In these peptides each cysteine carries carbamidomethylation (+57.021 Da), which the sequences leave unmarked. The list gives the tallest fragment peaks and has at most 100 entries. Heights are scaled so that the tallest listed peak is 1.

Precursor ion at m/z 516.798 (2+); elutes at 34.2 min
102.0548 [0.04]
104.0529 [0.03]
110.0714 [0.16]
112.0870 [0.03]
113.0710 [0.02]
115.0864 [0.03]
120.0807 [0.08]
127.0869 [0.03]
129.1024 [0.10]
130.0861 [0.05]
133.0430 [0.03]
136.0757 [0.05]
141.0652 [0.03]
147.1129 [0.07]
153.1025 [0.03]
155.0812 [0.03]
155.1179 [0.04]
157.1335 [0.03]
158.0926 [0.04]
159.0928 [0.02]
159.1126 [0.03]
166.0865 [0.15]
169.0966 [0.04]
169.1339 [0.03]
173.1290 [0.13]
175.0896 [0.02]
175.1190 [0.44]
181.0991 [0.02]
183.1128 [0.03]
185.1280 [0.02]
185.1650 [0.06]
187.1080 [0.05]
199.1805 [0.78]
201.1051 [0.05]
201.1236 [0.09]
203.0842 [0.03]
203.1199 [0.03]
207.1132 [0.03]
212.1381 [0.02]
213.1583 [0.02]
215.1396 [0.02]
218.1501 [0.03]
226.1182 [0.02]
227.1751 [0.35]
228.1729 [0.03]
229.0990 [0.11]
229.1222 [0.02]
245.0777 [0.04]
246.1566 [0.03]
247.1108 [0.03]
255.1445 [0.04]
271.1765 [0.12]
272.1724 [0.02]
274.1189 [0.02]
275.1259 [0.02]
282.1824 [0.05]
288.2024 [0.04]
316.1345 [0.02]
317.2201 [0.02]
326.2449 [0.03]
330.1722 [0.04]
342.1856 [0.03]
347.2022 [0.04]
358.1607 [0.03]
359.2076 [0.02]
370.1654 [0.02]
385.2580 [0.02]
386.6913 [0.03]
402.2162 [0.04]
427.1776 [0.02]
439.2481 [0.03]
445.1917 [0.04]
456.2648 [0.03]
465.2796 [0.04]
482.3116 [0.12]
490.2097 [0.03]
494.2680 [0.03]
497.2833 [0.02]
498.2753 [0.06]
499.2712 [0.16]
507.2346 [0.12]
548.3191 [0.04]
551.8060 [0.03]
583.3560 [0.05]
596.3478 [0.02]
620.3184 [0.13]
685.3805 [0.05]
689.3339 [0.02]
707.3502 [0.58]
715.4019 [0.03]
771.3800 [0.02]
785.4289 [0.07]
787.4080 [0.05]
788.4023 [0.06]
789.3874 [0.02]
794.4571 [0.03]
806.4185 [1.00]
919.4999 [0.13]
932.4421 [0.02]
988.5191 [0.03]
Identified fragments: y1 (175.12) | y2 (246.16) | y3 (347.20) | y4 (507.23) | y5 (620.32) | y6 (707.35) | y7 (806.42) | y8 (919.50) | b2 (227.18) | b3 (326.24) | y1-NH3 (158.09) | y4-NH3 (490.21) | y6-H2O (689.33) | y7-H2O (788.40) | y7-NH3 (789.39) | a2 (199.18) | int(VS-CO) (159.11) | int(VS-H2O) (169.10) | int(SL-CO) (173.13) | int(SL-H2O) (183.11) | int(IV-CO) (185.17) | int(VS) (187.11) | int(SL) (201.12) | int(IV) (213.16) | imm(R-NH3) (112.09) | imm(C(cam)) (133.04)
Candidate: IIVSLCTAR [high]
Calculated mass: 1031.5798 Da | Matched intensity: 58%

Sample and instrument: Recorded for this sample: run type: standard. Frag. method: HCD. Source: synthetic peptides.